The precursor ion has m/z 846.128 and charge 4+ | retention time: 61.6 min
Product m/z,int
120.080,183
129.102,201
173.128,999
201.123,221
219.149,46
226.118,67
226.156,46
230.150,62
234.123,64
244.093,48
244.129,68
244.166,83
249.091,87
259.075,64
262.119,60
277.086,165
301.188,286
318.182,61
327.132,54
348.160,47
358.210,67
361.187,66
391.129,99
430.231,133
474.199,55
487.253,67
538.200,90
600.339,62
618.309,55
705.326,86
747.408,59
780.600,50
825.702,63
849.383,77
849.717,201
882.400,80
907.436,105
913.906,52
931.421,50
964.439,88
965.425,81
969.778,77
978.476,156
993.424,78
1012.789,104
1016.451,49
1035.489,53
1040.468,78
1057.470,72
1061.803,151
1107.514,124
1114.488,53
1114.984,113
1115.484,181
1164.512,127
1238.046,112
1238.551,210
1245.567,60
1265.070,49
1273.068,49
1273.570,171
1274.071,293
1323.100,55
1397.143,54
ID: TVM[+15.9949]ENFVAFVDKC[+57.0215]C[+57.0215]AAD[+57.0215]DKEAC[+57.0215]FAVEGPK [20%] or TVM[+15.9949]ENFVAFVD[+57.0215]KC[+57.0215]C[+57.0215]AADDKEAC[+57.0215]FAVEGPK [20%] or TVM[+15.9949]ENFVAFVDKC[+57.0215]C[+57.0215]AADD[+57.0215]KEAC[+57.0215]FAVEGPK [20%] or TVM[+15.9949]ENFVAFVDK[+57.0215]C[+57.0215]C[+57.0215]AADDKEAC[+57.0215]FAVEGPK [10%] or none of these [30%]
Measured neutral mass: 3380.483 Da
Assignments (top candidate):
a2	173.128
y3	301.188
b2	201.123
b21^2 M+1	1238.551
y1-H2O	129.102
imm F	120.080
y19^2 M+2	1115.484
int. M[+15.9949]E	277.086
y9	978.476
y4	430.231
y10	1107.514
y19^2 M+1	1114.984
b21^2	1238.046
y8	907.436
int. M[+15.9949]EN	391.129
int. M[+15.9949]ENF	538.200
int. M[+15.9949]E-CO	249.091
y2	244.166
int. DK	244.129
int. NFV	361.187
int. M[+15.9949]E-H2O	259.075
int. NF-CO	234.123
b21^3	825.702
y6	600.339
int. FVA	318.182
int. NF	262.119
y7	747.408
y11^2	618.309
y19^2	1114.488
b17^2	1016.451
y22^2	1273.068
int. EN	244.093
b3	348.160
y2-H2O	226.156

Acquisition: The biological material was derived from Mus musculus. Experimental condition: material: keratinocytes; genotype: Cre-inducible TurboID-MAP3K1 transgenic. The digest was prepared with trypsin. Fragment spectra were generated by HCD and measured on Orbitrap Eclipse.